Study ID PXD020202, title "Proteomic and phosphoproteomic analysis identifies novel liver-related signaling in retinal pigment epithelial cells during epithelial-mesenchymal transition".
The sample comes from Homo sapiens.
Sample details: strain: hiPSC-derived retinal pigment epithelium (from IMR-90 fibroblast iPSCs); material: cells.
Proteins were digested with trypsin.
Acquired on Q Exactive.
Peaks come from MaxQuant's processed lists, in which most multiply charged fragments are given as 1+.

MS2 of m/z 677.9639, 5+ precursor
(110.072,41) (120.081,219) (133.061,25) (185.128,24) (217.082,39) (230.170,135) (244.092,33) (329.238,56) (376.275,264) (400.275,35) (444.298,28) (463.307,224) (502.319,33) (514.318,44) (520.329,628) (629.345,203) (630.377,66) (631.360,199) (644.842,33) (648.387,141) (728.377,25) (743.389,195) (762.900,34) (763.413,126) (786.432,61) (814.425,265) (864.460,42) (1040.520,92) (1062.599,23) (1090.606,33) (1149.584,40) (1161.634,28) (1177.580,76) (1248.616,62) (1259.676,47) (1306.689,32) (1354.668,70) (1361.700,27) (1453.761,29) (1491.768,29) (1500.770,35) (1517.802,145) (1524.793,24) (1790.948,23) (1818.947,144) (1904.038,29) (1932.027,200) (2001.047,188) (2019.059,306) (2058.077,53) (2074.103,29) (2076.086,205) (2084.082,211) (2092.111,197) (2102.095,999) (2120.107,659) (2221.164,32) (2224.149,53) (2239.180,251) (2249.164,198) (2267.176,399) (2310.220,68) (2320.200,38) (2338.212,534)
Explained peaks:
m/z 376.275: y1
m/z 463.307: y2
m/z 520.329: y3
m/z 648.387: y4
m/z 763.413: y5
m/z 864.460: y6
m/z 329.238: b1
m/z 400.275: b2
m/z 514.318: b3
m/z 629.345: b4
m/z 743.389: b5
m/z 814.425: b6
m/z 1040.520: b8
m/z 1177.580: b9
m/z 1248.616: b10
m/z 1361.700: b11
m/z 1517.802: b12
m/z 1818.947: b15
m/z 1932.027: b16
m/z 2019.059: b17
m/z 2120.107: b18
m/z 2267.176: b19
m/z 2338.212: b20
m/z 502.319: y3-H2O
m/z 630.377: y4-H2O
m/z 631.360: y4-NH3
m/z 1500.770: b12-NH3
m/z 2001.047: b17-H2O
m/z 2102.095: b18-H2O
m/z 2249.164: b19-H2O
m/z 2320.200: b20-H2O
m/z 786.432: a6
m/z 1149.584: a9
m/z 1790.948: a15
m/z 1904.038: a16
m/z 2092.111: a18
m/z 2239.180: a19
m/z 2310.220: a20
m/z 185.128: AL internal
m/z 217.082: TD internal
m/z 244.092: DQ internal
m/z 110.072: imm. H
m/z 120.081: imm. F
m/z 230.170: whole tag
Peptide call: (tmt)-VANDNAPEHALRPGFLSTFALATDQGSK(tmt)
Conf.: 99%
Calculated mass: 3384.7832 Da
Explained intensity: 88%
Protein match: Ragulator complex protein LAMTOR3 (LAMTOR3, Q9UHA4)
Precursor neutral mass: 3384.783 Da
Residues whose order the peaks leave open: P7-E8, P13-F15, L21-A22